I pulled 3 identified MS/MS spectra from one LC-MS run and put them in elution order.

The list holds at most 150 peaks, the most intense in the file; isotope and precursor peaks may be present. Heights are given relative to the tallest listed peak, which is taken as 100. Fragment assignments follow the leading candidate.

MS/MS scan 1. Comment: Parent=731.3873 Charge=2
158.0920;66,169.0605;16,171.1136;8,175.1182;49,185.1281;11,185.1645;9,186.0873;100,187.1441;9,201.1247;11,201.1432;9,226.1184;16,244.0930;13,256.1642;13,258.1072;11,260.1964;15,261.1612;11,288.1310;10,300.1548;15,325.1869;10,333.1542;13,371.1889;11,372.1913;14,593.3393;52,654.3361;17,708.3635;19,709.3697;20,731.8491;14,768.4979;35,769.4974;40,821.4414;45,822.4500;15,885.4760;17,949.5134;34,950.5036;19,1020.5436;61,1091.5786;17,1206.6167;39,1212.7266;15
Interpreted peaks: 175.1182 = y1+ +R | 593.3393 = y5+ | 708.3635 = y6+ +D | 821.4414 = y7+ +L | 949.5134 = y8+ +Q | 1020.5436 = y9+ +A | 1091.5786 = y10+ +A | 1206.6167 = y11+ +D | 256.1642 = b3+ +AAL | 371.1889 = b4+ +D | 158.0920 = y1-NH3+ | 171.1136 = LG internal | 185.1281 = AL internal | 258.1072 = DAA internal | 300.1548 = ALD internal | 822.4500 = y7+ isotope
Proposed peptide: AALDAAQLDLGFTR
Posterior probability: 0.99
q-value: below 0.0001
Order not fixed by the main ion series: A1-L3, L10-T13

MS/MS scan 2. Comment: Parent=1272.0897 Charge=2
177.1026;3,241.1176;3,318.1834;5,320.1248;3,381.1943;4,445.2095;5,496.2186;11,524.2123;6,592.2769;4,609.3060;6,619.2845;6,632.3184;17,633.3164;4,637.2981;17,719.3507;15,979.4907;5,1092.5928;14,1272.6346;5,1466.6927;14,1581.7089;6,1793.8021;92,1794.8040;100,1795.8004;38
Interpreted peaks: 632.3184 = y5+ | 719.3507 = y6+ +S | 1092.5928 = y9+ +LFL | 1466.6927 = y13+ | 1581.7089 = y14+ +D | 1793.8021 = y16+ +PD | 320.1248 = b3+ +DGF | 524.2123 = b5+ +GF | 637.2981 = b6+ +L | 619.2845 = b6-H2O+ | 496.2186 = a5+ | 609.3060 = a6+ | 318.1834 = GFL internal | 633.3164 = y5+ isotope | 1794.8040 = y16+ isotope | 1795.8004 = y16+ 2nd isotope
Proposed peptide: DGFGFLIPDDGSDDLFLSPTQMR
Posterior probability: 0.90
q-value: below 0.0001
Order not fixed by the main ion series: D1-F3, G4-F5, P8-D9, G11-D14, L15-L17, P19-R23

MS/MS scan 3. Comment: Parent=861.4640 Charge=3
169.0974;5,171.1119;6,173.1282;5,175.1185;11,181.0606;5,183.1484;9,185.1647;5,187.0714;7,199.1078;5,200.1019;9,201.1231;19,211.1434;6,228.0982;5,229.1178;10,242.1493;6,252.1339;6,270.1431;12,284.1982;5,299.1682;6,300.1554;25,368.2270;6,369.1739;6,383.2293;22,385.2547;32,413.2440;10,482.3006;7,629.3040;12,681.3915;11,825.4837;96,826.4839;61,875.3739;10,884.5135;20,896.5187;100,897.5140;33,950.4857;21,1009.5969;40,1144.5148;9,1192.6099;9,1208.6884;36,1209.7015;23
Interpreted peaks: 175.1185 = y1+ +R | 385.2547 = y3+ +PI | 825.4837 = y7+ | 413.2440 = y7++ | 896.5187 = y8+ +A | 1009.5969 = y9+ +I | 1208.6884 = y11+ +AQ | 187.0714 = b2+ +AD | 300.1554 = b3+ +I | 368.2270 = y3-NH3+ | 875.3739 = b8-H2O+ | 1144.5148 = b11-H2O+ | 169.0974 = PA internal | 171.1119 = VA internal | 173.1282 = SL-CO internal | 183.1484 = LP-CO internal | 199.1078 = PT internal | 200.1019 = AQ internal | 201.1231 = SL internal | 211.1434 = LP internal | 229.1178 = DI internal | 242.1493 = QI internal | 252.1339 = PAT-H2O internal | 270.1431 = PAT internal | 284.1982 = LVA internal | 299.1682 = VAQ internal | 383.2293 = LPAT internal | 826.4839 = y7+ isotope | 897.5140 = y8+ isotope | 1209.7015 = y11+ isotope
Proposed peptide: ADIYDDSLPATLVAQIAPTLEPIR
Posterior probability: 0.90
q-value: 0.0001
Order not fixed by the main ion series: A1-D2, Y4-V13, A14-Q15, P18-E21, P22-I23

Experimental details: Species: Pseudomonas aeruginosa PAO1. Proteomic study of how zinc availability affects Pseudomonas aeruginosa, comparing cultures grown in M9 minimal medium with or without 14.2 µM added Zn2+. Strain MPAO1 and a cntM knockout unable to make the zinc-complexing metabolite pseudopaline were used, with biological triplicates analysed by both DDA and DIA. Enzyme: trypsin. The mass spectrometer used for acquisition was Q Exactive.